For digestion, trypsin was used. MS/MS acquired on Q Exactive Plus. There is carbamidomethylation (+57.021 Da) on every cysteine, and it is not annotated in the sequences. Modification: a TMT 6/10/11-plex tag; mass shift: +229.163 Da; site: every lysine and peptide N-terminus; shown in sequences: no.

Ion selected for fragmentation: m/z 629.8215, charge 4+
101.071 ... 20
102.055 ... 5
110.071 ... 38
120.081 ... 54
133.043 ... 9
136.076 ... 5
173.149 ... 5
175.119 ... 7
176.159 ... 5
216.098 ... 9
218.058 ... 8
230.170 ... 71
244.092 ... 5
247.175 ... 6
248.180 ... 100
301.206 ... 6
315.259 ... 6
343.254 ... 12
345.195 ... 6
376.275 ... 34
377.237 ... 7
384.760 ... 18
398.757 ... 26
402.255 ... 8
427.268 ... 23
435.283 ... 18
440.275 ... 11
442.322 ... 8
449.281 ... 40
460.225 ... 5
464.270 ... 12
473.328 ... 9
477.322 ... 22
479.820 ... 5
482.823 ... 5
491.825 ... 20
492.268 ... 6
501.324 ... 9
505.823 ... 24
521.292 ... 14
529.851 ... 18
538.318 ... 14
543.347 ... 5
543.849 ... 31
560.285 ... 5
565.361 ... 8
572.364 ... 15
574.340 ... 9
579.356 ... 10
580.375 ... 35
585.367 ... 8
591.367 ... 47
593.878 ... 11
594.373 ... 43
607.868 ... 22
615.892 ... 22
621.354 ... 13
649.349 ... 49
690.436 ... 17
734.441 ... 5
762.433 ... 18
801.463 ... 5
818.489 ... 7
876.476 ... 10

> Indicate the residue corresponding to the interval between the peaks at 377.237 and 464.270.
The gap equals 87.033 and corresponds to serine (S), which has a residue mass of 87.032.

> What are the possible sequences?
FSGQLNNEGCFSQQVNTK, 99%

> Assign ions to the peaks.
230.170 = intact tag, 120.081 = imm. F, 649.349 = b4, 591.367 = y3, 376.275 = y1, 477.322 = y2, 101.071 = imm. Q, 762.433 = b5, 690.436 = y4, 521.292 = b3, 621.354 = a4, 464.270 = b2, 876.476 = b6, 133.043 = imm. C(cam), 574.340 = y3-NH3, 818.489 = y5, 377.237 = b1, 801.463 = y5-NH3, 734.441 = a5, 102.055 = imm. E